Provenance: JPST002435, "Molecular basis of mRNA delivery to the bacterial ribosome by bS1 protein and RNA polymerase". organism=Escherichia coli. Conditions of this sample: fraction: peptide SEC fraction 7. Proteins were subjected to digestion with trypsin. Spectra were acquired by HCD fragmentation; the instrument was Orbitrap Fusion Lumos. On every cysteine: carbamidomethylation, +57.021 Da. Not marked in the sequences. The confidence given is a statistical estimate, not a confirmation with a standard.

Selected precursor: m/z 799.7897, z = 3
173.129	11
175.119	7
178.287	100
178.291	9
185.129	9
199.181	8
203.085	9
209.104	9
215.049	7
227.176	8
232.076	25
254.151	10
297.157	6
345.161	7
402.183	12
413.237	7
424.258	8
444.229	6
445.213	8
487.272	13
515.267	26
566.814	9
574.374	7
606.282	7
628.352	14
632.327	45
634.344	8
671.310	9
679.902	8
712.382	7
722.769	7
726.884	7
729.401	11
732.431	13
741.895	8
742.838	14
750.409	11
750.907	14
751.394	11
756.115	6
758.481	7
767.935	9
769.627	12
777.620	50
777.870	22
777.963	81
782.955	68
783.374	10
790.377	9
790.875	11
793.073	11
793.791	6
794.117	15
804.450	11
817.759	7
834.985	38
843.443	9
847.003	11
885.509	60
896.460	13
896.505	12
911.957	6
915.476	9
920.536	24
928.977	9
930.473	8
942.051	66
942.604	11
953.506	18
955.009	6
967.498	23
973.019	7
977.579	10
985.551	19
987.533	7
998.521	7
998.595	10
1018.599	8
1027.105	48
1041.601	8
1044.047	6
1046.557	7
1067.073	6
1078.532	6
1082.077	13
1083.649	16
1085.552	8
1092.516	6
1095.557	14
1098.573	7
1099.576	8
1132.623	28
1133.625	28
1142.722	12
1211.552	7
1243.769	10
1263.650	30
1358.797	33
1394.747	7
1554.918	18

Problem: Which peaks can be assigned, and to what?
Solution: y7 at 758.481 | y9 at 942.604 | y11 at 1142.722 | y12 at 1243.769 | y13 at 1358.797 | y13 2+ at 679.902 | y15 at 1554.918 | y15 2+ at 777.963 | y16 2+ at 834.985 | y17 2+ at 885.509 | y18 2+ at 942.051 | y19 2+ at 998.595 | y20 2+ at 1027.105 | y21 2+ at 1083.649 | y21 3+ at 722.769 | b2 at 232.076 | b3 at 345.161 | b4 at 402.183 | b5 at 515.267 | b6 at 628.352 | b7 at 729.401 | b8 at 843.443 | y20-NH3 2+ at 1018.599 | a5 at 487.272 | precursor-H2O 3+ at 793.791 | precursor-NH3 3+ at 794.117 | int. CIGI at 444.229

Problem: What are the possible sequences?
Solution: ACIGIITNPVN[Deamidated]TTVAIAAEVLKK (almost certain, 99%)